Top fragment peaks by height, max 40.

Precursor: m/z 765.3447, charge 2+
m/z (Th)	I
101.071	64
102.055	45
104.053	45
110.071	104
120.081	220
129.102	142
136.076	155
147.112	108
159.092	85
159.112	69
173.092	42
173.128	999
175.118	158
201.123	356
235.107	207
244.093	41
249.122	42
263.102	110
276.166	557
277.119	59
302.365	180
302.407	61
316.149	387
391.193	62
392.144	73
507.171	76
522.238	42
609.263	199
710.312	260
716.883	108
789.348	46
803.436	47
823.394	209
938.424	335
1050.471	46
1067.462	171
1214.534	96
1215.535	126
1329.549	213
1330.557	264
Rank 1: SIDFEDLTSMDTR - 99%
Chemical formula: C63H100N16O26S
Precursor mass error: +2.2 ppm
Matched intensity: 80%
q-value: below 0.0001
Observed mass: 1528.675 Da
Order not fixed by the main ion series: S1-I2
Peaks accounted for: 102.055 = imm(E), 104.053 = imm(M), 120.081 = imm(F), 173.128 = a2, 175.118 = y1, 201.123 = b2, 235.107 = internal DF-CO, 249.122 = internal FE-CO, 263.102 = internal DF, 276.166 = y2, 277.119 = internal FE, 316.149 = b3, 391.193 = y3, 392.144 = internal DFE, 507.171 = internal DFED, 522.238 = y4, 609.263 = y5, 710.312 = y6, 823.394 = y7, 938.424 = y8, 1067.462 = y9, 1214.534 = y10, 1215.535 = y10 M+1, 1329.549 = y11, 1330.557 = y11 M+1

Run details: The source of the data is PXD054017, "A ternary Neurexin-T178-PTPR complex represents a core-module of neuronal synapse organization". The study covers Mus musculus and Rattus norvegicus. Enzyme: trypsin. Fragmentation was carried out by HCD.